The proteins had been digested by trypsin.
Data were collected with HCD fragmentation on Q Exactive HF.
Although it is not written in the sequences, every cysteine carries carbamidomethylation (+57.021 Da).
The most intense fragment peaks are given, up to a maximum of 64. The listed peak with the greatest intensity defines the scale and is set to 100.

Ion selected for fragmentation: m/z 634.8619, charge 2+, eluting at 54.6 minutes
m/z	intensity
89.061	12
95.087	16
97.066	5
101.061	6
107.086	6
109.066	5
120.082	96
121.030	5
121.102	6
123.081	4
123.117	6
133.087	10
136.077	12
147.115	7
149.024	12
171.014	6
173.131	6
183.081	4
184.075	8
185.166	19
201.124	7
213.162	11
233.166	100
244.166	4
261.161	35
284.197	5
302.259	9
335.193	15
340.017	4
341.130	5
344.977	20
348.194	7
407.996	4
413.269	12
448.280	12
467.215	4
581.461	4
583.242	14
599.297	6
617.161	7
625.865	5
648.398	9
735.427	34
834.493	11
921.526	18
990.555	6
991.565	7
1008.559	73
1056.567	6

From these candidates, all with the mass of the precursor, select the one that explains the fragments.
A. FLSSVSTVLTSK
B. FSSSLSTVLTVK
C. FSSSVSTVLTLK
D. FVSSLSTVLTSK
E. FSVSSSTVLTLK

A fits best. Matched b and y ions per candidate: 10 for A, 1 for B, 1 for C, 5 for D and 1 for E.

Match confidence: 0.99
Marked peaks:
147.115 → y1
335.193 → y3
448.280 → y4
648.398 → y6
735.427 → y7
834.493 → y8
921.526 → y9
1008.559 → y10
261.161 → b2
348.194 → b3
990.555 → y10-H2O
233.166 → a2
625.865 → precursor-H2O++
173.131 → internal LS-CO
185.166 → internal VL-CO
201.124 → internal LS
213.162 → internal VL
120.082 → imm. F
991.565 → y10-H2O 13C